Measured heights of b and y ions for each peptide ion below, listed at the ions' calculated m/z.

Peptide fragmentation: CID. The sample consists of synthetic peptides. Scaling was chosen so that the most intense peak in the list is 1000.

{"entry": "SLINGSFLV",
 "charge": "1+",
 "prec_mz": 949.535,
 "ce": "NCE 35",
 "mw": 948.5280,
 "peakList": {"314.2074": [8, "b3+"], "378.2387": [7, "y3+"], "428.2504": [26, "b4+"], "485.2718": [45, "b5+"], "522.2922": [29, "y5+"], "572.3038": [74, "b6+"], "636.3351": [315, "y6+"], "719.3723": [624, "b7+"], "749.4192": [170, "y7+"], "832.4564": [1000, "b8+"]}}

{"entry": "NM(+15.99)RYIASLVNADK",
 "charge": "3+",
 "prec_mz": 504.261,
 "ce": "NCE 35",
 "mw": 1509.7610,
 "peakList": {"147.1128": [15, "y1+"], "167.0921": [2, "y3++"], "224.1135": [2, "y4++"], "262.0856": [46, "b2+"], "262.1397": [46, "y2+"], "273.6477": [23, "y5++"], "291.1287": [58, "b4++"], "330.1898": [54, "y6++"], "347.6707": [242, "b5++"], "373.7058": [147, "y7++"], "383.1892": [1000, "b6++"], "409.2243": [160, "y8++"], "418.1867": [84, "b3+"], "426.7053": [97, "b7++"], "447.2198": [350, "y4+"], "465.7664": [70, "y9++"], "483.2473": [425, "b8++"], "532.7815": [135, "b9++"], "546.2882": [690, "y5+"], "547.2980": [220, "y10++"], "581.2501": [55, "b4+"], "589.8030": [45, "b10++"], "625.3215": [180, "b11++"], "625.3486": [180, "y11++"], "659.3723": [170, "y6+"], "682.8350": [57, "b12++"], "694.3341": [126, "b5+"], "698.8663": [31, "y12++"], "746.4043": [372, "y7+"], "765.3712": [110, "b6+"], "817.4414": [294, "y8+"], "852.4033": [137, "b7+"], "930.5255": [9, "y9+"], "965.4873": [28, "b8+"]}}

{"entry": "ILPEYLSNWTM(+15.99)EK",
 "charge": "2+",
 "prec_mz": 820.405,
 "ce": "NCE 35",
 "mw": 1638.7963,
 "peakList": {"276.1554": [5, "y2+"], "324.2282": [1, "b3+"], "412.6840": [1, "y6++"], "423.1908": [18, "y3+"], "453.2708": [3, "b4+"], "456.2000": [1, "y7++"], "512.7421": [1, "y8++"], "524.2385": [31, "y4+"], "594.2737": [2, "y9++"], "616.3341": [16, "b5+"], "658.7950": [1, "y10++"], "707.3214": [1000, "y11++"], "710.3178": [24, "y5+"], "729.4182": [43, "b6+"], "763.8634": [20, "y12++"], "824.3607": [4, "y6+"], "911.3928": [86, "y7+"], "930.4931": [8, "b8+"], "1024.4768": [38, "y8+"], "1116.5724": [17, "b9+"], "1187.5402": [33, "y9+"], "1217.6201": [11, "b10+"], "1316.5828": [4, "y10+"], "1364.6555": [11, "b11+"], "1413.6355": [45, "y11+"], "1493.6981": [7, "b12+"], "1526.7196": [1, "y12+"]}}

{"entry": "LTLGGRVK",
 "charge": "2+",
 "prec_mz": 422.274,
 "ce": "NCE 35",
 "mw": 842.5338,
 "peakList": {"147.1128": [18, "y1+"], "215.1390": [293, "b2+"], "230.1555": [3, "y4++"], "246.1812": [14, "y2+"], "258.6663": [11, "y5++"], "299.6872": [3, "b6++"], "315.2083": [914, "y6++"], "349.2214": [30, "b7++"], "365.7321": [524, "y7++"], "385.2445": [26, "b4+"], "402.2823": [15, "y3+"], "442.2660": [9, "b5+"], "459.3038": [126, "y4+"], "516.3253": [847, "y5+"], "598.3671": [22, "b6+"], "629.4093": [1000, "y6+"], "697.4355": [60, "b7+"], "730.4570": [92, "y7+"]}}

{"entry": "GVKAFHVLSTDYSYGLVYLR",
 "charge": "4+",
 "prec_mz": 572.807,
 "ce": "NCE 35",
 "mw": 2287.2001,
 "peakList": {"175.1190": [13, "y1+"], "214.1237": [2, "b6+++"], "226.1368": [19, "y3++"], "247.1465": [1, "b7+++"], "252.1525": [2, "b5++"], "275.6710": [44, "y4++"], "285.1921": [1, "b3+"], "288.2030": [72, "y2+"], "320.6819": [4, "b6++"], "332.2130": [53, "y5++"], "347.5344": [4, "b10+++"], "356.2292": [5, "b4+"], "360.7238": [76, "y6++"], "370.2161": [9, "b7++"], "426.7581": [11, "b8++"], "440.2312": [6, "b12+++"], "442.2554": [80, "y7++"], "451.2664": [577, "y3+"], "469.2419": [22, "b13+++"], "485.7715": [26, "y8++"], "523.5963": [55, "b14+++"], "550.3348": [552, "y4+"], "567.3031": [1, "y9++"], "578.3115": [11, "b11++"], "580.2982": [197, "b16+++"], "595.9772": [4, "y15+++"], "624.8166": [5, "y10++"], "640.3566": [7, "b6+"], "645.0000": [3, "y16+++"], "659.8431": [131, "b12++"], "663.4188": [106, "y5+"], "667.6754": [107, "b18+++"], "668.6790": [47, "y17+++"], "675.3405": [3, "y11++"], "703.3591": [349, "b13++"], "711.3774": [10, "y18+++"], "718.8564": [7, "y12++"], "720.4403": [271, "y6+"], "739.4250": [9, "b7+"], "744.4001": [9, "y19+++"], "784.8908": [238, "b14++"], "813.4016": [1000, "b15++"], "852.5090": [6, "b8+"], "869.9436": [560, "b16++"], "883.5036": [31, "y7+"], "893.4622": [55, "y15++"], "919.4778": [158, "b17++"], "939.5411": [1, "b9+"], "966.9963": [1, "y16++"], "970.5356": [4, "y8+"], "1001.0095": [22, "b18++"], "1002.5149": [13, "y17++"], "1040.5887": [1, "b10+"], "1057.5515": [1, "b19++"], "1066.5624": [1, "y18++"], "1116.0966": [1, "y19++"], "1155.6157": [1, "b11+"], "1248.6259": [1, "y10+"], "1349.6736": [1, "y11+"]}}

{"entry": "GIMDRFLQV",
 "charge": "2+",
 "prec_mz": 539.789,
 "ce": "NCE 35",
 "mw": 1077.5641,
 "peakList": {"171.1128": [11, "b2+"], "246.1448": [91, "y2+"], "287.1443": [2, "b5++"], "302.1533": [10, "b3+"], "359.2289": [25, "y3+"], "360.6785": [1, "b6++"], "389.2163": [10, "y6++"], "417.1802": [39, "b4+"], "417.2206": [39, "b7++"], "454.7366": [104, "y7++"], "481.2498": [1000, "b8++"], "506.2973": [27, "y4+"], "511.2786": [27, "y8++"], "573.2814": [36, "b5+"], "662.3984": [11, "y5+"], "720.3497": [46, "b6+"], "777.4254": [37, "y6+"], "833.4338": [277, "b7+"], "908.4658": [56, "y7+"], "961.4924": [53, "b8+"]}}

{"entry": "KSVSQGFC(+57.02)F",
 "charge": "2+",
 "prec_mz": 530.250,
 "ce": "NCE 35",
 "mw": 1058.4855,
 "peakList": {"166.0863": [342, "y1+"], "216.1343": [31, "b2+"], "294.1610": [21, "b6++"], "315.2027": [176, "b3+"], "326.1169": [861, "y2+"], "367.6952": [52, "b7++"], "402.2347": [193, "b4+"], "447.7105": [858, "b8++"], "473.1853": [113, "y3+"], "530.2068": [8, "y4+"], "530.2933": [8, "b5+"], "587.3148": [121, "b6+"], "658.2654": [170, "y5+"], "734.3832": [903, "b7+"], "745.2974": [358, "y6+"], "844.3658": [38, "y7+"], "894.4138": [1000, "b8+"], "931.3978": [7, "y8+"]}}

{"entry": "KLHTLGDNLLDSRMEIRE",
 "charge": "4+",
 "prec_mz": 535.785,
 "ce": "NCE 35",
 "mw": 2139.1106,
 "peakList": {"190.1263": [1, "b3++"], "198.4638": [1, "b5+++"], "209.1264": [1, "y3++"], "242.1863": [12, "b2+"], "255.8133": [1, "b7+++"], "273.6477": [2, "y4++"], "293.8276": [2, "b8+++"], "297.1921": [41, "b5++"], "304.1616": [4, "y2+"], "325.7029": [12, "b6++"], "339.1680": [3, "y5++"], "345.8344": [4, "y8+++"], "369.2170": [3, "b10+++"], "379.2452": [29, "b3+"], "383.2163": [98, "b7++"], "383.5291": [98, "y9+++"], "407.5593": [1, "b11+++"], "417.2185": [63, "y6++"], "417.2456": [63, "y3+"], "421.2238": [16, "y10+++"], "436.5700": [6, "b12+++"], "440.2378": [84, "b8++"], "460.7346": [1000, "y7++"], "480.2929": [35, "b4+"], "488.6037": [63, "b13+++"], "496.7798": [212, "b9++"], "497.5804": [128, "y12+++"], "518.2480": [483, "y8++"], "546.2882": [3, "y4+"], "553.3218": [67, "b10++"], "554.2823": [27, "y14+++"], "574.7900": [977, "y9++"], "575.2980": [977, "b15+++"], "587.9648": [20, "y15+++"], "593.3770": [47, "b5+"], "610.8353": [471, "b11++"], "612.9927": [5, "b16+++"], "631.3321": [168, "y10++"], "633.6511": [40, "y16+++"], "650.3984": [14, "b6+"], "654.3513": [2, "b12++"], "665.0264": [29, "b17+++"], "671.3458": [50, "y17+++"], "677.3287": [14, "y5+"], "688.3536": [177, "y11++"], "732.4019": [19, "b13++"], "745.8670": [18, "y12++"], "765.4254": [53, "b7+"], "774.3777": [312, "y13++"], "830.9198": [21, "y14++"], "833.4298": [3, "y6+"], "862.4434": [31, "b15++"], "879.4683": [35, "b8+"], "881.4436": [16, "y15++"], "920.4619": [2, "y7+"], "992.5524": [18, "b9+"]}}

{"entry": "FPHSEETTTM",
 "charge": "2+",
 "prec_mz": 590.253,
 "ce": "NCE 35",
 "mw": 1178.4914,
 "peakList": {"245.1284": [38, "b2+"], "251.1060": [680, "y2+"], "352.1537": [103, "y3+"], "364.1559": [29, "b6++"], "382.1874": [84, "b3+"], "414.6798": [79, "b7++"], "453.2014": [95, "y4+"], "465.2036": [59, "b8++"], "468.1924": [3, "y8++"], "469.2194": [28, "b4+"], "515.7274": [621, "b9++"], "516.7188": [189, "y9++"], "598.2620": [72, "b5+"], "711.2866": [14, "y6+"], "727.3046": [295, "b6+"], "798.3186": [40, "y7+"], "828.3522": [391, "b7+"], "929.4000": [1000, "b8+"], "935.3775": [26, "y8+"], "1030.4476": [917, "b9+"], "1032.4303": [19, "y9+"]}}

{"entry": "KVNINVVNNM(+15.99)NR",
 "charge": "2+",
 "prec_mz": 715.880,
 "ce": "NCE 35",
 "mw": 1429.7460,
 "peakList": {"228.1707": [67, "b2+"], "289.1619": [32, "y2+"], "342.2136": [74, "b3+"], "382.1794": [11, "y6++"], "384.2423": [7, "b7++"], "436.1973": [70, "y3+"], "441.2638": [97, "b8++"], "455.2976": [174, "b4+"], "498.2853": [9, "b9++"], "545.2771": [35, "y9++"], "550.2402": [179, "y4+"], "569.3406": [74, "b5+"], "602.2986": [34, "y10++"], "628.8244": [30, "b11++"], "651.8328": [257, "y11++"], "664.2831": [615, "y5+"], "668.4090": [322, "b6+"], "763.3516": [993, "y6+"], "767.4774": [242, "b7+"], "862.4200": [415, "y7+"], "881.5203": [67, "b8+"], "976.4629": [1000, "y8+"], "995.5632": [30, "b9+"], "1089.5470": [234, "y9+"], "1142.5986": [20, "b10+"], "1203.5898": [449, "y10+"], "1256.6416": [66, "b11+"], "1302.6583": [173, "y11+"]}}

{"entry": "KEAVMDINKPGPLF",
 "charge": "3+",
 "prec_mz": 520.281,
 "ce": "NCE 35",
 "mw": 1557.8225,
 "peakList": {"165.0946": [1, "b3++"], "166.0863": [107, "y1+"], "214.6288": [1, "b4++"], "258.1448": [8, "b2+"], "279.1703": [7, "y2+"], "280.1490": [1, "b5++"], "329.1819": [27, "b3+"], "329.6998": [27, "y6++"], "337.6625": [28, "b6++"], "376.2231": [12, "y3+"], "386.7213": [102, "y7++"], "394.2046": [136, "b7++"], "428.2504": [91, "b4+"], "433.2445": [12, "y4+"], "443.2633": [83, "y8++"], "451.2260": [73, "b8++"], "500.7767": [71, "y9++"], "530.2973": [248, "y5+"], "559.2908": [59, "b5+"], "563.7999": [6, "b10++"], "566.2970": [27, "y10++"], "592.3106": [32, "b11++"], "615.8312": [7, "y11++"], "640.8370": [27, "b12++"], "651.3497": [10, "y12++"], "658.3923": [98, "y6+"], "674.3178": [336, "b6+"], "697.3790": [1000, "b13++"], "715.8710": [21, "y13++"], "772.4352": [391, "y7+"], "787.4019": [102, "b7+"], "885.5193": [15, "y8+"], "901.4448": [70, "b8+"], "1000.5462": [5, "y9+"], "1029.5398": [1, "b9+"]}}

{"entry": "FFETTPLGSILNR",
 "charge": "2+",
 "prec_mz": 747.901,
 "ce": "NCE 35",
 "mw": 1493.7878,
 "peakList": {"289.1619": [25, "y2+"], "295.1441": [57, "b2+"], "386.7374": [1, "y7++"], "402.2459": [39, "y3+"], "424.1867": [45, "b3+"], "435.2638": [14, "y8++"], "485.7876": [6, "y9++"], "515.3300": [34, "y4+"], "525.2344": [39, "b4+"], "536.3115": [3, "y10++"], "600.8328": [39, "y11++"], "602.3621": [41, "y5+"], "626.2820": [177, "b5+"], "659.3835": [85, "y6+"], "674.3670": [15, "y12++"], "723.3348": [3, "b6+"], "772.4676": [12, "y7+"], "836.4189": [26, "b7+"], "869.5203": [1000, "y8+"], "893.4404": [21, "b8+"], "970.5680": [116, "y9+"], "980.4724": [20, "b9+"], "1071.6157": [129, "y10+"], "1093.5564": [14, "b10+"], "1200.6583": [84, "y11+"], "1206.6405": [23, "b11+"], "1320.6835": [11, "b12+"], "1347.7267": [1, "y12+"]}}